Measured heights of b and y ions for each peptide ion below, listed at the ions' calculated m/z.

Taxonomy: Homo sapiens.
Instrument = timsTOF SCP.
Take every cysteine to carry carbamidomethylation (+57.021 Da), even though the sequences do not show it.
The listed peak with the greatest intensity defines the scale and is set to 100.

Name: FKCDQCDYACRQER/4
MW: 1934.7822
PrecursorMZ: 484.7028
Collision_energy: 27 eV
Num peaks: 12
276.171 23 b2
304.162 23 y2
374.680 43 y5^2
410.198 35 y6^2
432.220 18 y3
436.201 23 b3
477.676 61 b7^2
491.730 100 y7^2
549.243 65 y8^2
551.228 12 b4
629.259 12 y9^2
679.287 25 b5

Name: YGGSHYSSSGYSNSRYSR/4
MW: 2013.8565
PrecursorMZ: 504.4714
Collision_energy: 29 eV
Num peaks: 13
262.151 67 y2
425.214 22 y3
435.215 62 y7^2
502.204 82 b5
516.747 36 y8^2
545.257 96 y9^2
632.289 76 y11^2
665.268 53 b6
668.347 47 y5
675.805 76 y12^2
757.337 100 y13^2
825.866 62 y14^2
869.422 52 y7

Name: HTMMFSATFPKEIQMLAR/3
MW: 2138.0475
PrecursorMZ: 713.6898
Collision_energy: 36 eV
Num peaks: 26
239.114 25 b2
246.156 50 y2
359.240 35 y3
370.154 42 b3
454.194 30 b8^2
490.281 39 y4
494.784 28 y8^2
501.195 28 b4
543.310 100 y9^2
576.254 29 b10^2
616.845 29 y10^2
618.339 62 y5
648.263 12 b5
667.368 27 y11^2
731.423 18 y6
735.295 56 b6
746.403 18 y13^2
806.332 42 b7
819.937 27 y14^2
860.466 33 y7
885.458 43 y15^2
907.380 23 b8
950.978 24 y16^2
988.561 16 y8
1054.448 35 b9
1085.614 25 y9

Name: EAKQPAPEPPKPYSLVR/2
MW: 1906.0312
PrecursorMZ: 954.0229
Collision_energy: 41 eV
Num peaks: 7
457.241 61 b4
474.303 94 y4
625.330 69 b6
851.426 68 b8
862.515 79 y7
1056.620 68 y9
1282.715 100 y11